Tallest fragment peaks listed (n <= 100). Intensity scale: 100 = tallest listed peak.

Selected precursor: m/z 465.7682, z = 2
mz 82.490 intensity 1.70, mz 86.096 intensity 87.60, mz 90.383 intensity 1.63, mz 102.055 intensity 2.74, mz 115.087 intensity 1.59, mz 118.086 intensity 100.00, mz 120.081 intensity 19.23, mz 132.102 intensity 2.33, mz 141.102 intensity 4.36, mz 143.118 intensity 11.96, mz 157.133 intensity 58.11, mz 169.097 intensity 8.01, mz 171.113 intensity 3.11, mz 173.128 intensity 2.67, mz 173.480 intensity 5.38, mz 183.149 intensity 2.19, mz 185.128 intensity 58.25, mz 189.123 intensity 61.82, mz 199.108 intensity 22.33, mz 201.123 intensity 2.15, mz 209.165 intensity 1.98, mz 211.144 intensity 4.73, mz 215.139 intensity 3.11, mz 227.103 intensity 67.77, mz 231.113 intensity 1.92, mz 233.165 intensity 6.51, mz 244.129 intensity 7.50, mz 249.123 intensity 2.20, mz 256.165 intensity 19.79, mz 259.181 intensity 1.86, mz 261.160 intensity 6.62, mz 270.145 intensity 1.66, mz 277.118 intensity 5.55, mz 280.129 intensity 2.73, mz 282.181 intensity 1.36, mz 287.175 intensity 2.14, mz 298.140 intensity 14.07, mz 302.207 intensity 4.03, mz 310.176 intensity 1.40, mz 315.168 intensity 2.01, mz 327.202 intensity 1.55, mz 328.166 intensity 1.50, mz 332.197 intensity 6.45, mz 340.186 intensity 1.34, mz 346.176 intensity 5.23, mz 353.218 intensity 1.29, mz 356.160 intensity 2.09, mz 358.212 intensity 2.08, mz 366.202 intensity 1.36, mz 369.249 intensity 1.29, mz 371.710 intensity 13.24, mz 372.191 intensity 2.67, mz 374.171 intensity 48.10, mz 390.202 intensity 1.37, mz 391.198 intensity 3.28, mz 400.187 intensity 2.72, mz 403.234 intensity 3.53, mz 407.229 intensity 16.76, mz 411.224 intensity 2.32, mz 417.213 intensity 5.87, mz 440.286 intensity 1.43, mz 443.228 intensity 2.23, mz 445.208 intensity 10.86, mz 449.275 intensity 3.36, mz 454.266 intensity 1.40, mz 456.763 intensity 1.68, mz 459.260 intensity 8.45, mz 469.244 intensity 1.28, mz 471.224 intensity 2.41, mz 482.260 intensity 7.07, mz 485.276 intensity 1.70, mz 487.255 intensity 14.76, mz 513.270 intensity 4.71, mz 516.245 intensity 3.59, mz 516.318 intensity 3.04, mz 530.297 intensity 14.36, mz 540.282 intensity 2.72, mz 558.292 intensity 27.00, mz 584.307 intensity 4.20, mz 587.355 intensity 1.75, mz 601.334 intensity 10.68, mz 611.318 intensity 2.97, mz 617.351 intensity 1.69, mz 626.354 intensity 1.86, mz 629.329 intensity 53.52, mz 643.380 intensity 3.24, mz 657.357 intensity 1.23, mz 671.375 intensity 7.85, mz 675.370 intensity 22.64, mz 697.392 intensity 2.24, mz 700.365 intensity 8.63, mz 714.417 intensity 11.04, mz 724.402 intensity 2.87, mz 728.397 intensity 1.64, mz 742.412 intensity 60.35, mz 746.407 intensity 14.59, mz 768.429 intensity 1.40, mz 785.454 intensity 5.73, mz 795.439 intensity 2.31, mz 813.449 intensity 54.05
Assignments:
- immonium L/I, 86.096
- immonium E, 102.055
- y(1), 118.086
- immonium F, 120.081
- AP-CO internal, 141.102
- a(2), 157.133
- AP internal, 169.097
- y(2)-H2O, 171.113
- b(2), 185.128
- y(2), 189.123
- PE-CO internal, 199.108
- PE internal, 227.103
- FL-CO internal, 233.165
- EF-CO internal, 249.123
- b(3), 256.165
- FL internal, 261.160
- EF internal, 277.118
- APE-H2O internal, 280.129
- LAP internal, 282.181
- APE internal, 298.140
- y(3), 302.207
- FLA internal, 332.197
- b(4), 353.218
- PEF-H2O internal, 356.160
- EFL-H2O internal, 372.191
- PEF internal, 374.171
- EFL internal, 390.202
- LAPE internal, 411.224
- APEF internal, 445.208
- y(4), 449.275
- a(5), 454.266
- parent-H2O²⁺, 456.763
- b(5), 482.260
- PEFL internal, 487.255
- PEFLA internal, 558.292
- a(6), 601.334
- b(6)-H2O, 611.318
- b(6), 629.329
- y(6)-H2O, 657.357
- y(6), 675.370
- a(7), 714.417
- b(7)-H2O, 724.402
- y(7)-H2O, 728.397
- b(7), 742.412
- y(7), 746.407
- a(8), 785.454
- b(8)-H2O, 795.439
- b(8), 813.449
Peptide call: ALAPEFLAV, 99%
Mods: none | Precursor error: -0.4 ppm | Explained intensity: 82% | Backbone bonds with an ion: 7 of 8 | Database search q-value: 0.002 | From protein: 2-oxoglutarate and iron-dependent oxygenase domain-containing protein 2 (OGFOD2, Q6N063) | Residues: 104-112 | Taxon: Homo sapiens

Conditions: The sample originates from Homo sapiens. Peptides analyzed as is, no protease digest. Fragment spectra were generated by HCD and measured on Orbitrap Fusion.